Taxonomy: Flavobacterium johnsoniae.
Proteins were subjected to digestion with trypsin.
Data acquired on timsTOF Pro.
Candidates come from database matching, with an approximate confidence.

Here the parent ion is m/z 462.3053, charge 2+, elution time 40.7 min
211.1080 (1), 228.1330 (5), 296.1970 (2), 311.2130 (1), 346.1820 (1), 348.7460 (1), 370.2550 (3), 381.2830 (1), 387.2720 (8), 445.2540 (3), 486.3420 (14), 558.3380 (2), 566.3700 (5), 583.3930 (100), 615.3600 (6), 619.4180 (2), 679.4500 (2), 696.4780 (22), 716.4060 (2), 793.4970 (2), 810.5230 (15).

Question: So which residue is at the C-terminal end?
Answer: Arginine (R)

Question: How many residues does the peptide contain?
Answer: Peptide length = 8 residues.

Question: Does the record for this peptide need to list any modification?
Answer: No, there is none to report.

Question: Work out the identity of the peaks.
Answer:
m/z 387.2720: y3
m/z 486.3420: y4
m/z 583.3930: y5
m/z 696.4780: y6
m/z 348.7460: y6(2+)
m/z 810.5230: y7
m/z 228.1330: b2
m/z 566.3700: y5-17
m/z 679.4500: y6-17
m/z 793.4970: y7-17
m/z 211.1080: b2-17

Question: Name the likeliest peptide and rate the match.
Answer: LNIPVIVR
Posterior probability: 99%
Lower-ranked matches: n/a